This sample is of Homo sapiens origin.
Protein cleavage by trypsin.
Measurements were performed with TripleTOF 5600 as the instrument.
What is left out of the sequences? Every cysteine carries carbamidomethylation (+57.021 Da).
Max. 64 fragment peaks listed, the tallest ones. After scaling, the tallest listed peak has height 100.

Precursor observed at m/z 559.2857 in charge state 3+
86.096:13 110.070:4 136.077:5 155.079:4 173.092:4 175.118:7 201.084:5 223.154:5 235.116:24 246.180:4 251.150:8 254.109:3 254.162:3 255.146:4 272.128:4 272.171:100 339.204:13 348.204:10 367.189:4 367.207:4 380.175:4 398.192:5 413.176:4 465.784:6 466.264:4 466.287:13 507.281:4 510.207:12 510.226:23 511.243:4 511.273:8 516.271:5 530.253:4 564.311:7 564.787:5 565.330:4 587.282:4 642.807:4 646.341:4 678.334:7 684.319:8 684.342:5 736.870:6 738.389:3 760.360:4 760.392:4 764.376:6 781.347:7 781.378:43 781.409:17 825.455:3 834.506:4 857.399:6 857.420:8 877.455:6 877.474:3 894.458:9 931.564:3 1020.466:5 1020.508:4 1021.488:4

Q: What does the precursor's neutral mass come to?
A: Result 1674.835 Da; calc: (m/z − 1.00728) × 3.

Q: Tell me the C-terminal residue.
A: Arginine [R].

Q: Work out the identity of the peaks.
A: L/I immonium 86.10, H immonium 110.07, Y immonium 136.08, a2 173.09, y1 175.12, b2 201.08, int HL-CO 223.15, int PH 235.12, int HL 251.15, b3-H2O 254.11, y2-H2O 254.16, y2-NH3 255.15, b3 272.13, y2 272.17, int PHL 348.20, y9++ 516.27, b5-H2O 530.25, y10++ 564.79, y5 587.28, y6 684.34, y13++ 738.39, b7-H2O 764.38, y7 781.38, b8-H2O 877.46, y8 894.46

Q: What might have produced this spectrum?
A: EAALYPHLPPEADPR, 0.99

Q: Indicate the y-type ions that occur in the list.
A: y1, y2, y5, y6, y7, y8, y9, y10 and y13.

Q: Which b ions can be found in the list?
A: b2 and b3.